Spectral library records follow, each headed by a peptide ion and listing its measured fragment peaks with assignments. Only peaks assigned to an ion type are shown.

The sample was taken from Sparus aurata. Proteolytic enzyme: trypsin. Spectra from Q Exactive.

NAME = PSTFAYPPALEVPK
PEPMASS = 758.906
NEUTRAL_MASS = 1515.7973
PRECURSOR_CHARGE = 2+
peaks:
120.081   8.90 imm F | 129.102   13.11 y1-H2O | 136.075   5.48 imm Y | 147.113   4.28 y1
157.097   11.34 a2 | 167.081   12.16 b2-H2O | 185.092   8.11 b2 | 197.128   7.29 int(VP)
219.113   5.08 int(FA) | 221.128   7.85 int(TF-CO) | 229.117   5.29 int(EV) | 244.165   28.37 y2
249.123   8.17 int(TF) | 266.149   8.86 int(PPA) | 268.128   18.27 b3-H2O | 286.139   15.21 b3
302.150   5.20 int(TFA-H2O) | 320.159   5.20 int(TFA) | 343.232   5.73 y3 | 379.233   8.00 int(PPAL)
382.175   4.31 int(FAY) | 405.212   7.44 a4 | 411.221   4.70 int(PALE) | 433.207   5.40 b4
476.248   6.25 a5 | 486.234   7.45 b5-H2O | 504.244   8.78 b5 | 508.276   31.88 int(PPALE)
607.344   56.25 int(PPALEV) | 639.311   7.76 a6 | 667.304   7.43 b6 | 753.447   6.66 y7
850.501   100.00 y8 | 1013.561   22.86 y9 | 1084.596   11.44 y10
Confidence: 99%